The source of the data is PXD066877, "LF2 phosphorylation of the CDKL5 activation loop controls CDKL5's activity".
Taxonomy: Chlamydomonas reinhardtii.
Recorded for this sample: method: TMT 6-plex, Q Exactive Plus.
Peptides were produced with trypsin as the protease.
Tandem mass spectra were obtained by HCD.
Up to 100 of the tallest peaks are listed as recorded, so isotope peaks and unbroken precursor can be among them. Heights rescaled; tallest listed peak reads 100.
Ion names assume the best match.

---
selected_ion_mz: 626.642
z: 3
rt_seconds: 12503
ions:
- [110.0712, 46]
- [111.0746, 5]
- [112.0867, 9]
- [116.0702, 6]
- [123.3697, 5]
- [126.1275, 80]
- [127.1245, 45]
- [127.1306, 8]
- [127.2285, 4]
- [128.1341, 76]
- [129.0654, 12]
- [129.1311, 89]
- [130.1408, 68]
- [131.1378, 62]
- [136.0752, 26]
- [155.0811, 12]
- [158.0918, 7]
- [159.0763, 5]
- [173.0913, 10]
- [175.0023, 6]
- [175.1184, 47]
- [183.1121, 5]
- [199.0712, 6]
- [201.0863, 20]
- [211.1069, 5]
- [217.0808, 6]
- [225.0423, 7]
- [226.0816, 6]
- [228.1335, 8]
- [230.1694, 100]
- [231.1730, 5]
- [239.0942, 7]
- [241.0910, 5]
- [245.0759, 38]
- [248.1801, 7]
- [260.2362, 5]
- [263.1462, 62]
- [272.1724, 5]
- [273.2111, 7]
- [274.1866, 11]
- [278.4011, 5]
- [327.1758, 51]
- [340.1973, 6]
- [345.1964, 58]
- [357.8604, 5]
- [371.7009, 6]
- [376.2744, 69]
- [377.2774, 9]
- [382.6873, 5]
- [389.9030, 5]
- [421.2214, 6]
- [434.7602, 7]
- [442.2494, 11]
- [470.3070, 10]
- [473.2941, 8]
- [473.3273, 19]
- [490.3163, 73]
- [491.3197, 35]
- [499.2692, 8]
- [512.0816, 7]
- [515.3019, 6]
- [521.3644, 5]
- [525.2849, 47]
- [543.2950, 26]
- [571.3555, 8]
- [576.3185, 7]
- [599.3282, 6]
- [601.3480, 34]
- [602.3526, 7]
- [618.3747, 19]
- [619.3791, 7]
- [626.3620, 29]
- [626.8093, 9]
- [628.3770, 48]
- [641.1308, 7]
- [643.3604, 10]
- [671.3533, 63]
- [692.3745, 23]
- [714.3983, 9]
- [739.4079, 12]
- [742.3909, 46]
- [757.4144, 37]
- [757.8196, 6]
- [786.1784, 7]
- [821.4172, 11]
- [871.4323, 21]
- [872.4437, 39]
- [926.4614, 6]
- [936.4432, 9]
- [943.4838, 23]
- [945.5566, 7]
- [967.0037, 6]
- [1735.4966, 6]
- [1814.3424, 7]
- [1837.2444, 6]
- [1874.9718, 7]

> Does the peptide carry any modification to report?
Yes, modified as follows: a TMT 6/10/11-plex tag on the N-terminus and oxidation on M13.

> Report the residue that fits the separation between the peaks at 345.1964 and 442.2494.
Peak-to-peak difference 97.0530; matches proline (P), residue mass 97.0528.

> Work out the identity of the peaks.
230.1694 tag ion, 129.1311 reporter, 126.1275 reporter, 128.1341 reporter, 130.1408 reporter, 671.3533 b4, 131.1378 reporter, 345.1964 b1, 628.3770 y6-CH4SO, 525.2849 b3-H2O, 175.1184 y1, 742.3909 b5, 127.1245 reporter, 872.4437 y8-CH4SO, 757.4144 y7-CH4SO, 543.2950 b3, 692.3745 y6, 943.4838 y9-CH4SO, 871.4323 b6, 442.2494 b2, 821.4172 y7, 274.1866 y2, 643.3604 a4, 470.3070 y4-CH4SO, 714.3983 a5, 936.4432 y8, 112.0867 Imm-R-NH3, 127.1306 reporter, 571.3555 y5-CH4SO, 158.0918 y1-NH3, 421.2214 y3, 515.3019 a3, 231.1730 tag ion 13C

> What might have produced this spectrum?
(tmt)-DPTQAEADEGTIM(ox)VR, probability 0.99

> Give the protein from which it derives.
AAA+ ATPase domain-containing protein (CHLRE_16g685450v5, A0A2K3CUR8), residues 1354 to 1368.

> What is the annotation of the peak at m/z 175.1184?
The ion y1 gives the peak at m/z 175.1184; it corresponds to the last residue (R), charge 1+.